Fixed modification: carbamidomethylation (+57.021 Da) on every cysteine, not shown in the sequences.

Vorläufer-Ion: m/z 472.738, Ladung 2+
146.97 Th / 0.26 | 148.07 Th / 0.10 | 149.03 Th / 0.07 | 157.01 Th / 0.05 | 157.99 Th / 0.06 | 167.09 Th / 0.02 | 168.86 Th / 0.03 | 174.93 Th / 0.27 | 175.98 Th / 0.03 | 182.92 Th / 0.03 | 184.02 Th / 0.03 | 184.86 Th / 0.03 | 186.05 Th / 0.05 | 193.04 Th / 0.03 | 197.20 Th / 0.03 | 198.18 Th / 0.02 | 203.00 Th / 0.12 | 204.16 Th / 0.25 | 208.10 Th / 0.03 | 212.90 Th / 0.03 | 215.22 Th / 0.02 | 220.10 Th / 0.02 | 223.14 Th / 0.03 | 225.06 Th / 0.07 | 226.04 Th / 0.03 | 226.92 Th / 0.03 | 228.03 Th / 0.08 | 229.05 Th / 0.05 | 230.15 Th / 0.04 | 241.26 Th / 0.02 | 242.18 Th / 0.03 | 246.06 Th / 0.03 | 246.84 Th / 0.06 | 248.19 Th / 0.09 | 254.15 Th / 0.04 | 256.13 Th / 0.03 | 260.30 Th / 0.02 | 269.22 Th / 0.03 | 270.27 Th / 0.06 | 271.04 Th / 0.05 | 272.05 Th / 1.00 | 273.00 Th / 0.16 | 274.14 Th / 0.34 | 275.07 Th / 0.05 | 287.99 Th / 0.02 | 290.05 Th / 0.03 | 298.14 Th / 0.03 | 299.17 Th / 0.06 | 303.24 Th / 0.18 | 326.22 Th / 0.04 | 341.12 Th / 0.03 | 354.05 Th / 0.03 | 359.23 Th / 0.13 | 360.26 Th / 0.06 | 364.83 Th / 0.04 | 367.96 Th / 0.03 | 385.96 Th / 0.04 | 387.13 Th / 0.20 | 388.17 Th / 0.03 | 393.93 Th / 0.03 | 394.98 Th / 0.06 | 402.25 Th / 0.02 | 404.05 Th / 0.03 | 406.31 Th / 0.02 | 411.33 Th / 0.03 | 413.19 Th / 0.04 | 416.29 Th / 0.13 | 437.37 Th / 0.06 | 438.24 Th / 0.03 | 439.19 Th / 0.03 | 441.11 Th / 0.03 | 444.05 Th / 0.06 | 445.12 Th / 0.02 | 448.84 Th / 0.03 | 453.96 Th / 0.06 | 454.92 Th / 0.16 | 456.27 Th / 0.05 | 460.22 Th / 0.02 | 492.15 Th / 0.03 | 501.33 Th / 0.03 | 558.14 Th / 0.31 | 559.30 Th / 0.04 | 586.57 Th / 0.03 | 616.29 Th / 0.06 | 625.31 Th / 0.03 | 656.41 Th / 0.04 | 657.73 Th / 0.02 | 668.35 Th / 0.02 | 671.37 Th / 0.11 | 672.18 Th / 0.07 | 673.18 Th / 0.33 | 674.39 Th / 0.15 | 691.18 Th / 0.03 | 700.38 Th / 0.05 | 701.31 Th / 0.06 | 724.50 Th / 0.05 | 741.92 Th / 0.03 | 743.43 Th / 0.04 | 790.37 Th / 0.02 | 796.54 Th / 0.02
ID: MAALGNDPR
Assignment confidence: 99%
Next best: n/a
Modified residues: none | Intensity explained: 40% | Bond coverage: 5 of 8 | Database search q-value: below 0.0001 | Protein match: ATP-dependent RNA helicase HrpB (hrpB, P37024) | Location: 411-419 | Species: Escherichia coli | Order not shown by the fragments: M1-A2, N6-D7, P8-R9
Peak identities: 272.05 = y2 +PR, 558.14 = y5 +GND, 671.37 = y6 +L, 203.00 = b2 +MA, 274.14 = b3 +A, 444.05 = b5 +LG, 673.18 = b7 +ND, 157.01 = y1-H2O, 157.99 = y1-NH3, 246.06 = a3, 174.93 = a2 or y1, 387.13 = y3 or b4, 445.12 = b5 isotope, 559.30 = y5 isotope

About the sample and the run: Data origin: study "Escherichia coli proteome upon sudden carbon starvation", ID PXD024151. The sample under study is from Escherichia coli. The study compares the proteome of Escherichia coli in exponential growth in LB with cells that were suddenly shifted to carbon-free M9 salts for 4 hours. Each condition has two biological replicates, analysed label-free. Experimental condition: material: cells. Proteins were digested with trypsin. These are CID spectra acquired on LTQ Orbitrap Elite. The fragment scans are low resolution (about ±0.5 m/z).